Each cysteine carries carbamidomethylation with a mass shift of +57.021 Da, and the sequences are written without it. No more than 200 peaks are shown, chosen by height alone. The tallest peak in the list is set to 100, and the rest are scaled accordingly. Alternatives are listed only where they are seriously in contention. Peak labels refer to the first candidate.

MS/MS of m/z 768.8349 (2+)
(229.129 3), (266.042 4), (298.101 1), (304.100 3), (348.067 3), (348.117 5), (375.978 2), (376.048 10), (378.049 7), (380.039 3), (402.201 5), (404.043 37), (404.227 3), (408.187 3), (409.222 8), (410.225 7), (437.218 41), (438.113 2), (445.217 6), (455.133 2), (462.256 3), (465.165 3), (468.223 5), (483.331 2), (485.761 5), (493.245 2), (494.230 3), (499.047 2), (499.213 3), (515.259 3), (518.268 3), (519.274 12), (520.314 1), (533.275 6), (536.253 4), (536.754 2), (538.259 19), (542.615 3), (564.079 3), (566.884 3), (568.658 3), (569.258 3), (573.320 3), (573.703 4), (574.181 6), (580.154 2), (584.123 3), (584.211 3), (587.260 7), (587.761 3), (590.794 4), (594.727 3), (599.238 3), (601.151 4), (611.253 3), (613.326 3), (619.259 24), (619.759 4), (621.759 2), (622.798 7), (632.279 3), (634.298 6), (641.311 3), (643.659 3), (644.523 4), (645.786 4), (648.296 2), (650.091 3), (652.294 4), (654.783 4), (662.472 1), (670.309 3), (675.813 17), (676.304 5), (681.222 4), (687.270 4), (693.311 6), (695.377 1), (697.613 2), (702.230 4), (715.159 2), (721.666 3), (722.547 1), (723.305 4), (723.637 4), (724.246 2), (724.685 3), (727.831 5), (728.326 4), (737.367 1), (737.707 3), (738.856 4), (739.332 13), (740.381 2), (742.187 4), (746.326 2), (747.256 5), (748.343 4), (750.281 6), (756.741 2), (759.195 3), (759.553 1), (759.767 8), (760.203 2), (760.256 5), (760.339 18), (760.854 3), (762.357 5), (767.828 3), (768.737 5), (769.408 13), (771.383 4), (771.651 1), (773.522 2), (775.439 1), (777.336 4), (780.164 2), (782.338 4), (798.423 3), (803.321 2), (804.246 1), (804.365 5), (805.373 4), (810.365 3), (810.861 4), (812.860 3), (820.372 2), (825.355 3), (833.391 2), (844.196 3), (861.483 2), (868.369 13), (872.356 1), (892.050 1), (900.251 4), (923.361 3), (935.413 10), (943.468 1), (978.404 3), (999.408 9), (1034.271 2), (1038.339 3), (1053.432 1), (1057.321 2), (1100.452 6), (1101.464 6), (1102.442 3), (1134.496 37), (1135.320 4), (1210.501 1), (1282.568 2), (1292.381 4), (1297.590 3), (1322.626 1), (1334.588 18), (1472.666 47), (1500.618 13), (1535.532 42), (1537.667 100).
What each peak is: 462.256 y4, 519.274 y5, 634.298 y6, 868.369 y8, 999.408 y9, 1100.452 y10, 619.259 y11++, 675.813 y12++, 437.218 b4, 538.259 b5, 445.217 y4-NH3, 804.365 y8-CH4SO, 935.413 y9-CH4SO, 587.260 y11-CH4SO++, 409.222 a4, 587.761 y11-CH4SO++ isotope, 619.759 y11++ isotope, 805.373 y8-CH4SO isotope, 1101.464 y10 isotope
Peptide: GEIHTMSM(ox)DGGVMR - confident, 98%
Backbone bonds with an ion: 8 of 13 | Source protein: Copper(I)-binding protein (CCNA_03617, A0A0H3CFF5) | Location: 67-80 | Organism: Caulobacter vibrioides | Observed mass: 1535.655 Da | Order taken from the database: G1-E2, S7-M8, G11-R14

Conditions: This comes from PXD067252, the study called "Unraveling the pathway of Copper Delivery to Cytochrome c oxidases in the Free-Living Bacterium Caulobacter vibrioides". The sample under study is from Caulobacter vibrioides NA1000. Experimental condition: strain: NA1000; material: whole cells. enzyme=trypsin. Data were collected on timsTOF Pro.